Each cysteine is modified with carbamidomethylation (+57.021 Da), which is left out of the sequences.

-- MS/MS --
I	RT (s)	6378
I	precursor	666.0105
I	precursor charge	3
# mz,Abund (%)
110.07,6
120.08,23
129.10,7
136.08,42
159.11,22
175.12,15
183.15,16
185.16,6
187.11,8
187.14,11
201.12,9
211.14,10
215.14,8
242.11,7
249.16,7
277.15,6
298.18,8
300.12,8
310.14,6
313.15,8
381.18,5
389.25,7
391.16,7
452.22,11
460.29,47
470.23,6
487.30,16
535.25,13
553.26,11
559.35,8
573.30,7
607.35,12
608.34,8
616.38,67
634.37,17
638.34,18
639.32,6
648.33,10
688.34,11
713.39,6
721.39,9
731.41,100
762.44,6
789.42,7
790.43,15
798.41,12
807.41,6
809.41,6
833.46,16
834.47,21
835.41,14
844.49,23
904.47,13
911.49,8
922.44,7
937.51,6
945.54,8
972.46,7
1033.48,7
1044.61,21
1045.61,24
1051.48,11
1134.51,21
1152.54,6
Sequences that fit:
1. SPIFQDFSETLDGVATIR (confidence 90%)
Theoretical neutral mass: 1994.9949 Da
Precursor mass error: +7.4 ppm
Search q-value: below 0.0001
Source protein: ABC transporter transmembrane region domain-containing protein (TGME49_320460, S8FD11)
Protein positions: 1346-1363
Taxon: Toxoplasma gondii
Observed mass: 1995.010 Da
Stretches of unproven order: S1-I3, F4-Q5, T16-I17
Fragment ions:
mz,ion
120.08,Imm-F
175.12,y1
183.15,internal PI-28
187.14,internal TL-28
211.14,internal PI
215.14,internal TL
298.18,b3
389.25,y3
391.16,internal FQD
460.29,y4
559.35,y5
573.30,b5
616.38,y6
688.34,b6
713.39,y7-18
731.41,y7
807.41,a7
835.41,b7
844.49,y8
922.44,b8
945.54,y9
1033.48,b9-18
1051.48,b9
1134.51,b10-18
1152.54,b10
Probable second peptide in the scan: SVLSLSEAYPILNPLYSK (3+, m/z 665.37): b2 187.11, y5 607.35, y6 721.39, y7 834.47, y9 1044.61

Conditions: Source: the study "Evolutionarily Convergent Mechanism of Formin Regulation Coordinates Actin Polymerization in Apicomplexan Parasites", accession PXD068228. Taxon: Toxoplasma gondii ME49. Sample conditions: strain: ME49; extract: in-gel tryptic digest. Proteins were digested with trypsin. Source instrument: Orbitrap Eclipse.